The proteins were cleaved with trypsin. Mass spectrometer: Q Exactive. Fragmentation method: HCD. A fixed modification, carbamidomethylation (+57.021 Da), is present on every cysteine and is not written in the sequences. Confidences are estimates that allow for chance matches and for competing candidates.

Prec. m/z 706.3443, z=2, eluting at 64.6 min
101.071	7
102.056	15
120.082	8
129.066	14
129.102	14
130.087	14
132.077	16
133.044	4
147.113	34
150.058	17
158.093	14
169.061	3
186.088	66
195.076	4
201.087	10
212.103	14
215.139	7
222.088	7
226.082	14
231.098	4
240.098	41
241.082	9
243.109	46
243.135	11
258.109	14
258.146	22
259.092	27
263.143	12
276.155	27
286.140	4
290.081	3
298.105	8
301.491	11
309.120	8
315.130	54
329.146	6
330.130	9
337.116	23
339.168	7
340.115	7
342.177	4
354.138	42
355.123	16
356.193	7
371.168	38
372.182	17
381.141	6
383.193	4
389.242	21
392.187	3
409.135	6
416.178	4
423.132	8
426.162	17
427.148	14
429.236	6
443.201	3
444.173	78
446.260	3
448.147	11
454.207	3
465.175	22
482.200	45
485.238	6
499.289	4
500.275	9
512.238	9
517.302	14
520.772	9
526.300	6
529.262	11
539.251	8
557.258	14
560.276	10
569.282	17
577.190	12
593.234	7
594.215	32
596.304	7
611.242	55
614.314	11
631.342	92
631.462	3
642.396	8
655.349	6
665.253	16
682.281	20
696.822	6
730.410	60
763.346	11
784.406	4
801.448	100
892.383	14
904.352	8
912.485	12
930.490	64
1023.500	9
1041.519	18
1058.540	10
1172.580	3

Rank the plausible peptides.
[Gln->pyro-Glu]-QQNQEAVNQLEK
Posterior probability: 99%

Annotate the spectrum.
immonium Q	101.071
immonium E	102.056
y1-H2O	129.102
y1-NH3	130.087
y1	147.113
int. EA	201.087
a2	212.103
int. LE-CO	215.139
b2-H2O	222.088
b2	240.098
int. QN	243.109
int. LE	243.135
int. QE	258.109
y2-H2O	258.146
y2	276.155
int. QEA	329.146
b3-NH3	337.116
int. VNQ	342.177
b3	354.138
int. NQL	356.193
int. QNQ	371.168
y3	389.242
a4	454.207
b4-NH3	465.175
b4	482.200
int. NQLE	485.238
y4-H2O	499.289
y4-NH3	500.275
y4	517.302
y9-H2O²⁺	520.772
b5-H2O	593.234
b5-NH3	594.215
b5	611.242
y5-NH3	614.314
y5	631.342
b6-NH3	665.253
b6	682.281
y6	730.410
y7	801.448
y8-H2O	912.485
y8	930.490
y9-NH3	1041.519
y9	1058.540

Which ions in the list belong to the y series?
y1, y2, y3, y4, y5, y6, y7, y8 and y9.

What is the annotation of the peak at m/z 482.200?
The peak at m/z 482.200 belongs to b4, i.e. the first 4 residues (QQNQ), charge 1+.

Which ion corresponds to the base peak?
m/z 801.448 is due to y7, that is, the last 7 residues (AVNQLEK), charge 1+.

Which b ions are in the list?
b2, b3, b4, b5 and b6.